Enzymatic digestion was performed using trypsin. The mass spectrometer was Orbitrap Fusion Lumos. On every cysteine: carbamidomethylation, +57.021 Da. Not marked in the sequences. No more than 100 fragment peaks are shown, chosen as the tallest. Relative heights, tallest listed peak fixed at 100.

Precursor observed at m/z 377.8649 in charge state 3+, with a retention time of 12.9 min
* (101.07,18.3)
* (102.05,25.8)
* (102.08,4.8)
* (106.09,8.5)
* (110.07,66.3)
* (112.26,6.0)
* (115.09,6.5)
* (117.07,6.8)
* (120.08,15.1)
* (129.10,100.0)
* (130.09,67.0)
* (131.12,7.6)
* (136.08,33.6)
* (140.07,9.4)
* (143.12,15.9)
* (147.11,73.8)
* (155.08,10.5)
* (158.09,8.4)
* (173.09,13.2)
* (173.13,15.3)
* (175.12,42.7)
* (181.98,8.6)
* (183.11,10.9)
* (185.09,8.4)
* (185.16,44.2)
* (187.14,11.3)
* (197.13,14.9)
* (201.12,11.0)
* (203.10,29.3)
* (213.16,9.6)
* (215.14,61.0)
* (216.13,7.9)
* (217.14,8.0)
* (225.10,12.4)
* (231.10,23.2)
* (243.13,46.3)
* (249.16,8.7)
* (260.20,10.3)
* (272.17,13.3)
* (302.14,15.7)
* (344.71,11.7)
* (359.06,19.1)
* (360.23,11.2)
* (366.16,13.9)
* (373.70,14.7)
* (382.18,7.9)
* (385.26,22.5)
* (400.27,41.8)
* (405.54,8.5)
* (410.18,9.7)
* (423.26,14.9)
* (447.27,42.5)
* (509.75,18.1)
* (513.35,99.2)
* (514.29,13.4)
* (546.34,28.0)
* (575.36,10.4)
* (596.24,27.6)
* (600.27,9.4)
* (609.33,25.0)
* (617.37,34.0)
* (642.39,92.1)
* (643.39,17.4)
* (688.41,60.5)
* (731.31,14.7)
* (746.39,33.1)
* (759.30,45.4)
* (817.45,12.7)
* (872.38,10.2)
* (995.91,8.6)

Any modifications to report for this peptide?
No, there is none to report.

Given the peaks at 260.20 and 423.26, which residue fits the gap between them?
Gap 163.06: tyrosine (Y), residue mass 163.06.

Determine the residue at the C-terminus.
K (lysine).

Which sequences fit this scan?
* ISGQHADYIK, 0.99

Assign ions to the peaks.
{"147.11": "y1 +K", "260.20": "y2 +I", "423.26": "y3 +Y", "609.33": "y5 +AD", "746.39": "y6 +H", "373.70": "y6²⁺", "509.75": "y9²⁺ +SGQ", "201.12": "b2 +IS", "129.10": "y1-H2O", "130.09": "y1-NH3", "183.11": "b2-H2O", "173.13": "a2", "410.18": "int. SGQH", "101.07": "immonium Q", "110.07": "immonium H", "136.08": "immonium Y"}

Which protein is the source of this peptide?
Cytochrome c4 (VC_0112, Q9KVM9), residues 172 to 181.

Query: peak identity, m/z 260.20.
The ion y2 gives the peak at m/z 260.20; it corresponds to the last 2 residues (IK), charge 1+.

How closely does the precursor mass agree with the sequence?
m/z (calc) = 377.8646; error = +0.7 ppm.

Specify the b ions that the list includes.
b2.